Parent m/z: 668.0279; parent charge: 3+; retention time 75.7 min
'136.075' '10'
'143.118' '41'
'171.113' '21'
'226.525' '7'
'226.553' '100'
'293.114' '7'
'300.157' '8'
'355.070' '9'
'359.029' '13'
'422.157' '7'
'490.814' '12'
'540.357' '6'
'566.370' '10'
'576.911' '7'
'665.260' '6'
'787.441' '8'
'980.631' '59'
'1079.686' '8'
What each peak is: {"136.075": "Imm-Y", "143.118": "a2", "171.113": "b2", "293.114": "internal YE", "300.157": "b3", "422.157": "internal YEE", "490.814": "y9(2+)", "540.357": "y10(2+)", "980.631": "y9", "1079.686": "y10"}
Best hit: GIEMAYEEVPTVLGRPIK
Match confidence: uncertain
Observed mass: 2001.062 Da

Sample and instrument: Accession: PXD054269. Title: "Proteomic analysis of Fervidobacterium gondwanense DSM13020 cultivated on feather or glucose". Source species: Fervidobacterium gondwanense DSM 13020. Sample details: strain: DSM 13020; genome: CP126501. The digesting enzyme was trypsin. Acquisition instrument: Orbitrap Exploris 480.